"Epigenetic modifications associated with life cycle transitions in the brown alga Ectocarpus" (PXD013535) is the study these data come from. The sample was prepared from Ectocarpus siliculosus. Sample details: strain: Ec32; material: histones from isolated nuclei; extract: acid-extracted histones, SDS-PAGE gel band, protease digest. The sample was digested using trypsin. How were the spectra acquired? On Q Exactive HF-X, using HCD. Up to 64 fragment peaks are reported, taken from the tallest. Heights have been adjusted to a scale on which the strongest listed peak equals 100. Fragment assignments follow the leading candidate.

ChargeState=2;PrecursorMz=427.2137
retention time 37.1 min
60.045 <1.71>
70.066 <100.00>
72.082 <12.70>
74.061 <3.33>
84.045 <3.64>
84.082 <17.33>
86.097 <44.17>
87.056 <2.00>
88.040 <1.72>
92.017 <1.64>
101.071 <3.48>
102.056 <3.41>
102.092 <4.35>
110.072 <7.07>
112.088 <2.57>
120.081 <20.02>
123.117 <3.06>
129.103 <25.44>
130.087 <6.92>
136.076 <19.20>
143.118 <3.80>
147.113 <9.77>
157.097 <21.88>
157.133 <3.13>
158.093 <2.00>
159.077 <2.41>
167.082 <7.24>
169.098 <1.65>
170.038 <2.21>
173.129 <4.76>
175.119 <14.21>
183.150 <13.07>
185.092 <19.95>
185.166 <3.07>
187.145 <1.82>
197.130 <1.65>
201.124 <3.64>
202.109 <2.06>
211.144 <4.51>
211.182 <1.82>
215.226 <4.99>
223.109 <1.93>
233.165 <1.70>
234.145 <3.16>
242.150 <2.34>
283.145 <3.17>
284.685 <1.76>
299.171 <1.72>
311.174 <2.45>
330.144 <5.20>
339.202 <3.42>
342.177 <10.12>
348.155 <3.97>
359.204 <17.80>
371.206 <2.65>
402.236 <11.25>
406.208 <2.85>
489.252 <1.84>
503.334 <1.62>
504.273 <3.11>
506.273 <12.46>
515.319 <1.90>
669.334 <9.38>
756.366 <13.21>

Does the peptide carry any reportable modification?
None.

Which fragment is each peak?
60.045: Imm-S
70.066: Imm-P
112.088: Imm-R-17
120.081: Imm-F
136.076: Imm-Y
157.097: a2
158.093: y1-17
167.082: b2-18
175.119: y1
185.092: b2
330.144: b3-18
342.177: y3-17
348.155: b3
359.204: y3
506.273: y4
669.334: y5
756.366: y6

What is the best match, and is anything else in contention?
PSYFPSR - almost certain

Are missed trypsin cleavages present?
No.

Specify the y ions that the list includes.
y1, y3, y4, y5 and y6.